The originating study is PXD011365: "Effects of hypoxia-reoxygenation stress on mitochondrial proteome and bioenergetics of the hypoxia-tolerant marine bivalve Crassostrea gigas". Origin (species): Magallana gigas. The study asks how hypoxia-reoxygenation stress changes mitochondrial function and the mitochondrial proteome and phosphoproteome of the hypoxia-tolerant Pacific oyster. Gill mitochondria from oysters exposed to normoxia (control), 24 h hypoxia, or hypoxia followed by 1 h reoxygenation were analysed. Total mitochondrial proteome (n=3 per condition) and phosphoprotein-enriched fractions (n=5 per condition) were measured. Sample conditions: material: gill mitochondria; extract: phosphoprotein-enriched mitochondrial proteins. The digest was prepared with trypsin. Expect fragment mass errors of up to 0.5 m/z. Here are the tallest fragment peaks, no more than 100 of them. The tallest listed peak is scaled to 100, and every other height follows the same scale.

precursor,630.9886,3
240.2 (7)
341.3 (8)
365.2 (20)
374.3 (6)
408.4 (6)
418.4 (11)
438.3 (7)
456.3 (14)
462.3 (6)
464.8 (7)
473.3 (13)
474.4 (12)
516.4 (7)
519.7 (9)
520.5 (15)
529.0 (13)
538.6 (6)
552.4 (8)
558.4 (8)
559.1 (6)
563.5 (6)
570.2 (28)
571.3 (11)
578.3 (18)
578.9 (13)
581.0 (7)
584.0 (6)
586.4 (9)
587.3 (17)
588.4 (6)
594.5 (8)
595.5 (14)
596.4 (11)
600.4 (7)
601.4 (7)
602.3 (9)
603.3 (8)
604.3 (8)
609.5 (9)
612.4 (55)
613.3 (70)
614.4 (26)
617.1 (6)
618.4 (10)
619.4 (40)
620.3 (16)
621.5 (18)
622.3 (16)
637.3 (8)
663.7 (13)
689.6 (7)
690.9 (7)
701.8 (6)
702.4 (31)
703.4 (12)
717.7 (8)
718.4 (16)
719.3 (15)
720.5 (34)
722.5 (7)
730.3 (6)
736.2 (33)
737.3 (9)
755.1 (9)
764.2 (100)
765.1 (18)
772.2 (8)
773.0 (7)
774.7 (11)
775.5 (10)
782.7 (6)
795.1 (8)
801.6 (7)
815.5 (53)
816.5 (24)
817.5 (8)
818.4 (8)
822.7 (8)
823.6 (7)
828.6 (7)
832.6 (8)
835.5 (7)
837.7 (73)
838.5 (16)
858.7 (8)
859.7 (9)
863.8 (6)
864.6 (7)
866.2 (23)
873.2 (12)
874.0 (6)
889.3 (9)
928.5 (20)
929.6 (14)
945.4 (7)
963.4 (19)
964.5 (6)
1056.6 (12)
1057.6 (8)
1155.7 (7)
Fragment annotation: 365.2 = b3, 408.4 = y7^2+, 418.4 = b8^2+, 464.8 = y8^2+, 473.3 = b9-H2O^2+, 529.0 = y9^2+, 578.3 = y10^2+, 586.4 = b11-H2O^2+, 587.3 = y5, 588.4 = y5 iso1, 595.5 = b11^2+, 637.3 = b6, 663.7 = y12^2+, 702.4 = y6, 703.4 = y6 iso1, 720.5 = y13^2+, 736.2 = b7, 737.3 = b7 iso1, 764.2 = y14^2+, 795.1 = b14^2+, 815.5 = y7, 816.5 = y7 iso1, 835.5 = b8, 837.7 = y15^2+, 866.2 = y16^2+, 873.2 = b16^2+, 928.5 = y8, 929.6 = y8 iso1, 945.4 = b9-H2O, 963.4 = b9, 964.5 = b9 iso1, 1056.6 = y9, 1057.6 = y9 iso1, 1155.7 = y10
Call: C(+57.02)GFSNAVVQILDFHGVK
Estimated probability: 99%
Elemental formula: C85H131N23O24S | Intensity explained: 46% | Bond coverage: 14 of 16 | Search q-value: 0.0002 | Order not shown by the fragments: F13-H14, G15-V16